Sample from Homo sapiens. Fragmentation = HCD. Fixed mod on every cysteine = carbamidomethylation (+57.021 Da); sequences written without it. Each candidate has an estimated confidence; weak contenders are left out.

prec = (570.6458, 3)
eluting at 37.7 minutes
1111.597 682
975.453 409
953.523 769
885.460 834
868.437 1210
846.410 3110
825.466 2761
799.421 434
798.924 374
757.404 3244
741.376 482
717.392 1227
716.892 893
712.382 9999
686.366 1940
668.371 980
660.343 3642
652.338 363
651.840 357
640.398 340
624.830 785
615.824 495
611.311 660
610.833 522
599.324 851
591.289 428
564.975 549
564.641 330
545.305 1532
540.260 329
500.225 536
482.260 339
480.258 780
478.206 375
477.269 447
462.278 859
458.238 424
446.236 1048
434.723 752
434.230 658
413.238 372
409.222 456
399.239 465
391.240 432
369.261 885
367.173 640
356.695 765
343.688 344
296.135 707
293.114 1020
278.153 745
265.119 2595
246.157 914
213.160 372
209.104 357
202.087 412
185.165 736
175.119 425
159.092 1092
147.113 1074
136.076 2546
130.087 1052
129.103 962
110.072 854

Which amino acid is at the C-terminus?
Lysine, written K.

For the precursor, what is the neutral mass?
1708.916 Da, where the mass equals 3 times (m/z − 1.00728).

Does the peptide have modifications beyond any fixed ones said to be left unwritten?
Modifications to report: none.

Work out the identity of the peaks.
147.113	y1
278.153	y2
391.240	y3
462.278	y4
686.366	y6
343.688	y6++
757.404	y7
885.460	y8
798.924	y14++
213.160	b2
369.261	b3
712.382	b6
356.695	b6++
825.466	b7
413.238	b7++
953.523	b8
477.269	b8++
1111.597	b10
624.830	b11++
660.343	b12++
716.892	b13++
129.103	y1-H2O
130.087	y1-NH3
868.437	y8-NH3
434.230	y8-H2O++
434.723	y8-NH3++
615.824	b11-H2O++
651.840	b12-NH3++
185.165	a2
564.641	precursor-H2O+++
564.975	precursor-NH3+++
209.104	int(HA)
296.135	int(ASH)
367.173	int(ASHA)
409.222	int(SHAL)
500.225	int(RPMD)
110.072	immonium H
652.338	b12-NH3++ M+1
717.392	b13++ M+1
799.421	y14++ M+1

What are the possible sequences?
IVRPMDIQASHALMK
Confidence: 0.99
Competing matches: none